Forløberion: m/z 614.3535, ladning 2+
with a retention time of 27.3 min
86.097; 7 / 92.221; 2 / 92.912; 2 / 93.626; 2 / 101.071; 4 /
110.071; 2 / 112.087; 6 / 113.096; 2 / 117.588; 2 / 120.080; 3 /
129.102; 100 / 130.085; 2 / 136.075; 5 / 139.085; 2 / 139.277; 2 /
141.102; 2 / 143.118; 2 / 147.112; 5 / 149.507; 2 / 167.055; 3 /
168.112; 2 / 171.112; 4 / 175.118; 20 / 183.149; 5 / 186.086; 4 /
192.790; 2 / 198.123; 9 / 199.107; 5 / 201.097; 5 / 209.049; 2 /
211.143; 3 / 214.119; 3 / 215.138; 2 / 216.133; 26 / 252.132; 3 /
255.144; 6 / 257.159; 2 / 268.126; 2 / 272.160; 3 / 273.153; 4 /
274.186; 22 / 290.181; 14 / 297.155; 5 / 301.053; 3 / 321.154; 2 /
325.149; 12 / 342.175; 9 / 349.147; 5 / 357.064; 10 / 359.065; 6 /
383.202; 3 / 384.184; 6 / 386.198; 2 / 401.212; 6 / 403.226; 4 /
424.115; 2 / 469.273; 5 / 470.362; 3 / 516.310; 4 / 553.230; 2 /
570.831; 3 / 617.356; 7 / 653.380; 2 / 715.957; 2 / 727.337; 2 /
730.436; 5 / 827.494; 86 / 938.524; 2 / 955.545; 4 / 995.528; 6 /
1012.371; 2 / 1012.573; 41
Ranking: {"SKGQPITLEVR": "near certain, 99%"}
Theoretical neutral mass: 1226.6983 Da | Precursor mass error: -4.8 ppm | Bonds covered: 10 of 10 | Organism: Nitrospira moscoviensis | Residues the ladder does not order: none
Ion assignments:
86.097 → imm. L/I
101.071 → imm. Q
112.087 → imm. R-NH3
175.118 → y1
183.149 → int(PI-CO)
186.086 → int(GQ)
198.123 → b2-H2O
199.107 → b2-NH3
211.143 → int(PI)
215.138 → int(IT)
216.133 → b2
255.144 → b3-H2O
257.159 → y2-NH3
273.153 → b3
274.186 → y2
383.202 → b4-H2O
384.184 → b4-NH3
386.198 → y3-NH3
401.212 → b4
403.226 → y3
469.273 → y8-H2O++
516.310 → y4
570.831 → y10++
617.356 → y5
653.380 → int(PITLEV)
730.436 → y6
827.494 → y7
938.524 → y8-NH3
955.545 → y8
1012.573 → y9

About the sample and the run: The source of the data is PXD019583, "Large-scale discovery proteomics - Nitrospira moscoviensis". Sample species: Nitrospira moscoviensis. Conditions of this sample: run type: fraction series; strain: M-1; genome: NZ_CP011801.1; material: cells; medium: NOB mineral salts medium with nitrite; setting: membrane bioreactor, steady state; extract: soluble protein fraction, high pH reversed-phase fractionated; fraction: high pH fraction 3. Proteolysis: trypsin. Recorded on Q Exactive.